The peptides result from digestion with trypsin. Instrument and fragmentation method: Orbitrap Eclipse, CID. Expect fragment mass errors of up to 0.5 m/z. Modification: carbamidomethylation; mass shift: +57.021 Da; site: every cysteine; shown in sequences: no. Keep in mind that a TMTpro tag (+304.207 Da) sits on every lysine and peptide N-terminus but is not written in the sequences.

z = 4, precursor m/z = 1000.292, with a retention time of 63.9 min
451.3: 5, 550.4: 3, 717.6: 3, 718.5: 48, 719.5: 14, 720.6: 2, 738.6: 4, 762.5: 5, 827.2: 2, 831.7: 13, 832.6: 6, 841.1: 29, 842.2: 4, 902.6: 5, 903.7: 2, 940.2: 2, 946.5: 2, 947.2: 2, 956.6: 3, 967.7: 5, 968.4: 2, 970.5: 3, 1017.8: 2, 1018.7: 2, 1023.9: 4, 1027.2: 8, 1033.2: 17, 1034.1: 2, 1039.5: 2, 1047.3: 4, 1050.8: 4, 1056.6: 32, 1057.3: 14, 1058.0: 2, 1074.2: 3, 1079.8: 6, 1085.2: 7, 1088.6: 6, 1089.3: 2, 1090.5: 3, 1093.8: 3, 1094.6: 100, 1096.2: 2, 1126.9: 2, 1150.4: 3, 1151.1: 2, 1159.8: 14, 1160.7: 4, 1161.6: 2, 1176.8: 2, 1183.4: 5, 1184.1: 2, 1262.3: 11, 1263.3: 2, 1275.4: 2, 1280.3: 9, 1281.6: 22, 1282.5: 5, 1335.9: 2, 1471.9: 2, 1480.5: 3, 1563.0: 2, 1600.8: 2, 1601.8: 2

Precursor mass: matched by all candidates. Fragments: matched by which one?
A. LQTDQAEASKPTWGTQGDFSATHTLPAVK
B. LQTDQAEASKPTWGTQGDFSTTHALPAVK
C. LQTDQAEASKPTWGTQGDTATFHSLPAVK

Choice B (LQTDQAEASKPTWGTQGDFSTTHALPAVK). Compare the matched b and y ions: 24 for A, 27 for B and 25 for C.

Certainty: almost certain
Explained peaks:
mz,ion
451.3,y1
550.4,y2
718.5,y4
719.5,y4 isotope
738.6,y11++
762.5,b4
831.7,y5
832.6,y5 isotope
841.1,b10++
902.6,y6
903.7,y6 isotope
967.7,y16++
1033.2,b13++ or b23+++
1056.6,b24+++
1090.5,b7
1094.6,b25+++
1159.8,y19++
1262.3,b18++
1335.9,b19++